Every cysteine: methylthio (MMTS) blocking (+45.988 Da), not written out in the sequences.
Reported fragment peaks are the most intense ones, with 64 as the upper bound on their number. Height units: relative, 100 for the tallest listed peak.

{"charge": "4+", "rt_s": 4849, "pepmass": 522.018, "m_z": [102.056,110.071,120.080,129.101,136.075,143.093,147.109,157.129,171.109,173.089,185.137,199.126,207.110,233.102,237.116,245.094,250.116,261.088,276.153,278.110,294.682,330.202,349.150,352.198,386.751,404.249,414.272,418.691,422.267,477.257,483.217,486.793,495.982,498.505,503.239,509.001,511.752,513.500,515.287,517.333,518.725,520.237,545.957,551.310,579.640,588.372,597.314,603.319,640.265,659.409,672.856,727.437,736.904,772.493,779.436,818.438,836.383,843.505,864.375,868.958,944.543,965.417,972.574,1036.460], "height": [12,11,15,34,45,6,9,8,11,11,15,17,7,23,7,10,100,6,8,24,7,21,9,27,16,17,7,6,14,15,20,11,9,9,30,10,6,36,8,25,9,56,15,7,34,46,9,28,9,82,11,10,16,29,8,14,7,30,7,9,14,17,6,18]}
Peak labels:
y2	276.15
y3	404.25
y4	517.33
y5	588.37
y6	659.41
y6 2+	330.20
y7	772.49
y7 2+	386.75
y8 2+	422.27
y9	972.57
y9 2+	486.79
y10 2+	551.31
y12 2+	672.86
y13 2+	736.90
y14 2+	818.44
y14 3+	545.96
y15 2+	868.96
y15 3+	579.64
y16 3+	603.32
b2	278.11
b3	349.15
y1-H2O	129.10
b2-NH3	261.09
a2	250.12
E immonium	102.06
Y immonium	136.08
Likeliest peptide: NYATYKNEEEALAALKEK (0.99)
Mods: none; Chemical formula: C92H145N23O32; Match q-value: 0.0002; Protein: Fatty-acid and retinol-binding protein 1 (HPBE_LOCUS23575, A0A183GLK6); Residues: 59-76; Species: Heligmosomoides polygyrus

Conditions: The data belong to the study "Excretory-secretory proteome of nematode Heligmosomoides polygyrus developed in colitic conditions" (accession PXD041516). Sampled organism(s): Heligmosomoides polygyrus bakeri. The study compares the excretory-secretory proteins of Heligmosomoides polygyrus bakeri fourth-stage larvae, males and females, that developed in mice with dextran sulphate sodium-induced colitis or in untreated control mice. Larvae were collected six days after infection, cultured by sex, and their secreted proteins identified by LC-MS/MS. Conditions of this sample: material: excretory-secretory products; time: L4 stage (6 days post infection). Proteins were digested with trypsin. The measurements were made on LTQ Orbitrap Elite.